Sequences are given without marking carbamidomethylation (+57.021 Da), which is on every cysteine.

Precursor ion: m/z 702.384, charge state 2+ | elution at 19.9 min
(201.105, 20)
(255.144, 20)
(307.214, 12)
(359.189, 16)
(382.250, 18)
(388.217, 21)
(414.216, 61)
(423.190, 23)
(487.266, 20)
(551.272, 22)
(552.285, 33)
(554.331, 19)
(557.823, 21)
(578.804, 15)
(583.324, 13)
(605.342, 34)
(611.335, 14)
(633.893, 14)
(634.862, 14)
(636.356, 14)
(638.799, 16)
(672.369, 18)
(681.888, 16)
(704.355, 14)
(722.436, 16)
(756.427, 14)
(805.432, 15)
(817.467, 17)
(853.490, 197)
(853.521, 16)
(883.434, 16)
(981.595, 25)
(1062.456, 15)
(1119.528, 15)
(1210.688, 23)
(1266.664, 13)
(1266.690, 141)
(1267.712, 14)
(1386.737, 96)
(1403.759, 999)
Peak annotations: 487.266 -> y(4); 756.427 -> y(7); 853.490 -> y(8); 981.595 -> y(9); 605.342 -> y(11)++; 1266.690 -> y(12); 551.272 -> b(5); 255.144 -> y(2)-NH3; 583.324 -> y(5)-NH3; 1403.759 -> prec; 414.216 -> GPMK internal
Rank 1: HGPMKPVGLTNPR, probability 0.99
Modified residues: none | Order taken from the database: P3-M4, V7-L9, T10-R13

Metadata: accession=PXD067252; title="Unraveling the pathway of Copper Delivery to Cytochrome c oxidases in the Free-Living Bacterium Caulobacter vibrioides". Species of origin: Caulobacter vibrioides NA1000. The sample: strain: NA1000; material: whole cells. Digestion was done with trypsin. The peptides were measured on timsTOF Pro.